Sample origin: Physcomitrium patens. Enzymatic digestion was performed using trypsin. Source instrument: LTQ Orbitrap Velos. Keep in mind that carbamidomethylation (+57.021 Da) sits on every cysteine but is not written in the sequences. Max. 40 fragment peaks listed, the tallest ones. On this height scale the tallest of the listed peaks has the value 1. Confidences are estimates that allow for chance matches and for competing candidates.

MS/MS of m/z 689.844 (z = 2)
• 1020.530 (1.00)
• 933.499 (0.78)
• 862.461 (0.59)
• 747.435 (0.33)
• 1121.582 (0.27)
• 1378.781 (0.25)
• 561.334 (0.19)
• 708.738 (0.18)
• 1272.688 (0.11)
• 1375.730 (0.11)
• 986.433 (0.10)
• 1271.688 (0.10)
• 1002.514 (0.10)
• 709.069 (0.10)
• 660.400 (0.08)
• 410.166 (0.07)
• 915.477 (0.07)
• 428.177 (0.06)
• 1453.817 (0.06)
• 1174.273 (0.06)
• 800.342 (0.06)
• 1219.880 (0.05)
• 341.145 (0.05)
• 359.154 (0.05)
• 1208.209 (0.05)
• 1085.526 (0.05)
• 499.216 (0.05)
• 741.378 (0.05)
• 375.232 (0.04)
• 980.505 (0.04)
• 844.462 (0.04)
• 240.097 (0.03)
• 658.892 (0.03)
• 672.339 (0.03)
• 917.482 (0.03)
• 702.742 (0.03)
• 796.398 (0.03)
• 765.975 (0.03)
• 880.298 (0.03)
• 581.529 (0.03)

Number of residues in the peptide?
The peptide has 13 residues.

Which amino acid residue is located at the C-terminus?
R, arginine.

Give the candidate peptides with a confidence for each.
(ac)-TNTSADSVSVISR
Estimated confidence: high

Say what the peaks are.
240.097 [b2-H2O] | 341.145 [b3-H2O] | 359.154 [b3] | 375.232 [y3] | 428.177 [b4-H2O] | 499.216 [b5-H2O] | 561.334 [y5] | 660.400 [y6] | 747.435 [y7] | 800.342 [b8-H2O] | 862.461 [y8] | 933.499 [y9] | 986.433 [b10-H2O] | 1002.514 [y10-H2O] | 1020.530 [y10] | 1121.582 [y11]

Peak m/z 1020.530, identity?
m/z 1020.530 is y10: the last 10 residues (SADSVSVISR), charge 1+.